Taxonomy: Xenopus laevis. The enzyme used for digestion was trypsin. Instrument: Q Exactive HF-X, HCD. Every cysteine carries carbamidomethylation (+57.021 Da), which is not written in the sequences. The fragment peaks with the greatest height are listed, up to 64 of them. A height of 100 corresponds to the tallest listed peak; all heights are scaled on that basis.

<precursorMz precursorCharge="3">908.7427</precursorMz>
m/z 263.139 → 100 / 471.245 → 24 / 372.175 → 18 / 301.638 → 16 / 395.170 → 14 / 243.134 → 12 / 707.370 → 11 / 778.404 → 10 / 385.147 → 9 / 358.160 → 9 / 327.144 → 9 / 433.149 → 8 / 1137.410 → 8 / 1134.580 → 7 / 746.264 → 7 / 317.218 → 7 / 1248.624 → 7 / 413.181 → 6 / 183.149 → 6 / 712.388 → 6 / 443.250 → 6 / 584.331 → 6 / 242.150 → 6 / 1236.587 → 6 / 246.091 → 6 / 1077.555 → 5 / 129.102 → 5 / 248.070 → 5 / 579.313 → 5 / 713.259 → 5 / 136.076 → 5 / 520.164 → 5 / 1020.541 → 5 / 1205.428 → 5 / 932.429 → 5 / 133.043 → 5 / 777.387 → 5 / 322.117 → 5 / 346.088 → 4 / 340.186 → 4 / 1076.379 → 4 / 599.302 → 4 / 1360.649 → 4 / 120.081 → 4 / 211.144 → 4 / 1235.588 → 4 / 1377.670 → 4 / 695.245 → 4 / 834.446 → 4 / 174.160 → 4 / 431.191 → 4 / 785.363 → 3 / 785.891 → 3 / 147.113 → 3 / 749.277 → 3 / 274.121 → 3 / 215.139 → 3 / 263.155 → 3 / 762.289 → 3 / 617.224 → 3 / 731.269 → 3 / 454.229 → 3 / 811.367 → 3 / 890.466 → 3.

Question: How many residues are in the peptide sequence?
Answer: Residue count: 26.

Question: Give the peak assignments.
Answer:
imm F	120.081
y1-H2O	129.102
imm C(cam)	133.043
y1	147.113
b2	246.091
y3	317.218
PLE internal	340.186
y9++	454.229
b4	520.164
y5	579.313
y7	707.370
b6	762.289
y8	778.404
y16-NH3++	785.891
y10	1020.541
y11	1077.555
y12	1134.580
b10	1137.410
y13	1248.624
y14-NH3	1360.649
y14	1377.670

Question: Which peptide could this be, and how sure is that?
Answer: NMNCIEM[Oxidation]GGNPLENGGIEAGAFDGLK
Posterior probability: 0.99